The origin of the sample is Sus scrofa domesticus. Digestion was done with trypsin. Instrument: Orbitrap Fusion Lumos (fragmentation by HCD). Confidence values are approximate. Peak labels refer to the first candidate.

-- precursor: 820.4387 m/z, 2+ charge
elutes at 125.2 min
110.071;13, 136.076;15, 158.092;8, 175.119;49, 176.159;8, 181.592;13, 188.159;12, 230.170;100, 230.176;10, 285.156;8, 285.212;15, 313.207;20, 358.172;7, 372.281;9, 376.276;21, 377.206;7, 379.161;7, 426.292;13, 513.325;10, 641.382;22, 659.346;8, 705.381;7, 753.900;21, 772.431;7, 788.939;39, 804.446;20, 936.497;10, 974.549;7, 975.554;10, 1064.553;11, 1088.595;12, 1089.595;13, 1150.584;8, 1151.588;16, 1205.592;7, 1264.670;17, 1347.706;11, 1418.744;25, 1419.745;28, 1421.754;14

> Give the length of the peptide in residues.
Number of residues: 12.

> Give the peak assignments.
230.170 = intact tag, 175.119 = y1, 641.382 = b4-CH4SO, 804.446 = b5-CH4SO, 136.076 = immonium Y, 1089.595 = b8-CH4SO isotope, 426.292 = b2-CH4SO, 1088.595 = b8-CH4SO, 513.325 = b3-CH4SO, 659.346 = y6, 158.092 = y1-NH3, 1150.584 = y10, 377.206 = b1, 772.431 = y7, 358.172 = y3-NH3, 705.381 = b4, 974.549 = b7-CH4SO

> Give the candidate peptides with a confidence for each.
(+229.16)-M(+15.99)LSQYLGNIAER 99%

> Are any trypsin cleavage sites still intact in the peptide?
The peptide contains none.

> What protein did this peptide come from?
Collagen alpha-5(VI) chain (COL6A5, A0A8D1H7U8), residues 1366 to 1377; the same sequence is also encoded elsewhere (other genes: 12).